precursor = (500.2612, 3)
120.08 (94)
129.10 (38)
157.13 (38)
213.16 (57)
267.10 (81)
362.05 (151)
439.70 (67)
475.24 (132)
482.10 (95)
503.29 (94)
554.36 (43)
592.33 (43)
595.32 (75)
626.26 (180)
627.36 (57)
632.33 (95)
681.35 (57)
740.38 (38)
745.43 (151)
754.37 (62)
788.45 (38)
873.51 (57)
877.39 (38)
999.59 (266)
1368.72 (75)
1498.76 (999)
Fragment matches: y(4) 503.29, b(5) 626.26, y(5) 632.33, y(11) 2+ 681.35, y(6) 745.43, y(7) 873.51, prec 1498.76
Suggested sequence: HEDIMKLEQSIR (prob. 90%)
Modifications: none
Precursor mass error: +0.5 ppm
Share of listed intensity explained: 52%
Bonds covered: 5 of 11
Source protein: S-syntaxin (D915_005119, A0A4E0R5H0)
Residues the ladder does not order: E2-M5, Q9-R12

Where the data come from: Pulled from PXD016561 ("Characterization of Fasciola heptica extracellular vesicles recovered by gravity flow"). Organism(s): Fasciola hepatica. Recorded for this sample: material: extracellular vesicles from excretory-secretory products; time: adult stage, 5 h culture; extract: gravity flow dialysis isolation. Protein digestion was performed with trypsin.